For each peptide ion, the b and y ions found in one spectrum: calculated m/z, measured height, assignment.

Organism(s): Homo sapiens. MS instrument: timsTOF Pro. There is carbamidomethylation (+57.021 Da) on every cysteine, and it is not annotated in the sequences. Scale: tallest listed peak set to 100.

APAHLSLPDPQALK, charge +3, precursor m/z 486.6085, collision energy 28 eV
278.676  93.4 (y5++); 331.234  69.7 (y3); 384.716  48.7 (y7++); 459.293  48.7 (y4); 490.277  54.0 (b5); 556.345  67.8 (y5);
577.309  80.9 (b6); 671.372  61.2 (y6); 690.393  34.2 (b7); 693.891  65.1 (y13++); 768.425  54.6 (y7); 881.509  82.9 (y8);
968.541  100.0 (y9)

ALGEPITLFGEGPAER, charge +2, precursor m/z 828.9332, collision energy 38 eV
242.150  87.8 (b3); 371.193  45.5 (b4); 472.251  55.3 (y4); 529.273  100.0 (y5); 581.329  59.3 (b6); 658.315  53.7 (y6);
682.377  44.7 (b7); 715.337  81.3 (y7); 795.461  67.5 (b8); 862.405  49.6 (y8); 975.489  42.3 (y9); 1076.537  47.1 (y10);
1128.594  88.6 (b11); 1189.621  18.7 (y11); 1286.674  40.6 (y12); 1472.738  19.5 (y14)

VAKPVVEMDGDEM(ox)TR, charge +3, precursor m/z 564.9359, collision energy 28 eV
276.167  17.2 (y2); 299.208  28.1 (b3); 396.261  51.0 (b4); 420.164  26.8 (y7++); 423.202  31.1 (y3); 485.257  46.4 (b9++);
495.329  37.7 (b5); 552.245  28.1 (y4); 594.397  29.8 (b6); 667.272  28.1 (y5); 697.800  44.7 (y12++); 723.440  28.1 (b7);
724.293  45.0 (y6); 797.366  29.5 (y14++); 839.320  100.0 (y7); 969.507  13.2 (b9); 970.360  22.9 (y8); 1026.529  15.9 (b10);
1099.403  21.2 (y9); 1141.556  14.6 (b11); 1198.471  23.5 (y10)

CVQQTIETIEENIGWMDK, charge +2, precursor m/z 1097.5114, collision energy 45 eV
393.180  81.0 (y3); 516.224  31.0 (b4); 579.260  75.0 (y4); 617.271  80.0 (b5); 863.408  100.0 (y7); 960.445  20.0 (b8);
992.451  88.0 (y8); 1121.493  22.0 (y9); 1234.577  68.0 (y10); 1331.615  53.0 (b11)

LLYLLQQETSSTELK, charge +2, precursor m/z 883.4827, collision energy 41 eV
227.175  43.7 (b2); 260.197  36.0 (y2); 389.239  47.8 (y3); 390.239  85.2 (b3); 490.287  36.9 (y4); 503.323  45.5 (b4);
577.319  67.6 (y5); 616.407  100.0 (b5); 664.351  72.5 (y6); 744.465  87.4 (b6); 765.399  40.1 (y7); 872.524  41.0 (b7);
894.441  86.9 (y8); 1001.567  45.0 (b8); 1022.500  43.7 (y9); 1102.614  26.1 (b9); 1150.559  26.6 (y10); 1263.643  38.3 (y11);
1376.727  14.4 (y12); 1377.726  31.1 (b12); 1506.769  23.0 (b13); 1539.790  18.9 (y13)

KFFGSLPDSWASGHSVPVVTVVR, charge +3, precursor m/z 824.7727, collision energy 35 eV
276.171  65.5 (b2); 567.293  32.7 (b5); 662.322  47.6 (b12++); 672.440  30.3 (y6); 680.377  26.2 (b6); 769.493  63.1 (y7);
777.429  60.7 (b7); 802.878  81.0 (b15++); 852.412  45.2 (b16++); 868.561  27.4 (y8); 892.456  29.2 (b8); 896.971  57.1 (y17++);
953.513  56.0 (y18++); 955.594  43.5 (y9); 979.488  100.0 (b9); 1025.539  51.8 (y20++); 1100.065  42.8 (b21++); 1149.674  35.7 (y11);
1165.568  16.1 (b10); 1172.608  36.3 (y22++); 1236.605  13.1 (b11)

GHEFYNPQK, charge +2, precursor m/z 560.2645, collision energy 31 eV
324.130  68.3 (b3); 372.224  62.5 (y3); 471.199  39.7 (b4); 486.267  20.8 (y4); 634.262  18.9 (b5); 649.330  49.4 (y5);
748.305  100.0 (b6); 796.399  24.7 (y6); 845.358  23.7 (b7); 925.441  25.0 (y7); 973.416  22.1 (b8)

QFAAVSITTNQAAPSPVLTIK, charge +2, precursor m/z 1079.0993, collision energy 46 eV
361.245  100.0 (y3); 474.329  68.0 (y4); 517.277  54.7 (b5); 573.397  67.2 (y5); 670.450  47.7 (y6); 818.441  19.5 (b8);
854.535  53.1 (y8); 1303.664  60.9 (b13); 1440.806  67.2 (y14)